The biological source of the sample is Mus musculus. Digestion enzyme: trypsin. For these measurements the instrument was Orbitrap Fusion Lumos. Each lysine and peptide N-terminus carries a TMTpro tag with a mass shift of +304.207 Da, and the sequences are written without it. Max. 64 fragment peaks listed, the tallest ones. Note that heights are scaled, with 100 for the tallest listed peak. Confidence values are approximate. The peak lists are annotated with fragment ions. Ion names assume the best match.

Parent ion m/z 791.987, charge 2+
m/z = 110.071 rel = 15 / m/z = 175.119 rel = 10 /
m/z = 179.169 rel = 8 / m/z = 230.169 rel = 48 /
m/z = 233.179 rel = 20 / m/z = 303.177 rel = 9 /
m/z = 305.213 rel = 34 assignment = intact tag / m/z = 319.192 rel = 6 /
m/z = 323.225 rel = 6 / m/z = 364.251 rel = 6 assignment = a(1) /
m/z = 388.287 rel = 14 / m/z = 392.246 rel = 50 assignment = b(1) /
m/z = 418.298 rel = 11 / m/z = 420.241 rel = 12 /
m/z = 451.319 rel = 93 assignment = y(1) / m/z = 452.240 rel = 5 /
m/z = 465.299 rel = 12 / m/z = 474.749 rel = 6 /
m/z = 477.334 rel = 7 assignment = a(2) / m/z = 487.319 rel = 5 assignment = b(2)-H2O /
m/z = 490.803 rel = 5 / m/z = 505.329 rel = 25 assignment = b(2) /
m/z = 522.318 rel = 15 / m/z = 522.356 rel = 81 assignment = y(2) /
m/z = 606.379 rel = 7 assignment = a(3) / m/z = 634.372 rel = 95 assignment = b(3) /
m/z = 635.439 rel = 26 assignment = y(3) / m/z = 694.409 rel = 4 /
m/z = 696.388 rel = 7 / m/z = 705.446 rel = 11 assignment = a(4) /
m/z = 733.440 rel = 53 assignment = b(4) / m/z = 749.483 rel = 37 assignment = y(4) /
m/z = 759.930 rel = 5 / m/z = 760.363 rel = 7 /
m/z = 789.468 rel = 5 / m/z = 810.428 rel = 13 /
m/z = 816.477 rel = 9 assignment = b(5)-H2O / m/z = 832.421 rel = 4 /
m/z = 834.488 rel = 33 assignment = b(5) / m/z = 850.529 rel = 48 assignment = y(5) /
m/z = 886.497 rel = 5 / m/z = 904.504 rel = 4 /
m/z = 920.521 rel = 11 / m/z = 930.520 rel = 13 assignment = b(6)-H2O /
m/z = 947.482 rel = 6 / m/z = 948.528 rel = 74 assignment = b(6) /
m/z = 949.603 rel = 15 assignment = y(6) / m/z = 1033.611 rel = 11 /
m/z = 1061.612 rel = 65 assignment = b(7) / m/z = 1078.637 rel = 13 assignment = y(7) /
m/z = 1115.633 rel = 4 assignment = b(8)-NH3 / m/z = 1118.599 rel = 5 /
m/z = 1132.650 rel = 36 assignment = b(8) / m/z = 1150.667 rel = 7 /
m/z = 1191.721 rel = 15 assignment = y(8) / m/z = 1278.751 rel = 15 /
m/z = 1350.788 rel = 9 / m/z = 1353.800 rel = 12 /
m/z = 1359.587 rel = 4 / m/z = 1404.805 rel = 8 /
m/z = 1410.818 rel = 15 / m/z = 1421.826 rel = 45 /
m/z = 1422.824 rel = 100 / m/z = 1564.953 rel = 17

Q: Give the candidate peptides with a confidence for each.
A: SLEVTNIAK
Chance of being right: 99%
Runners-up: none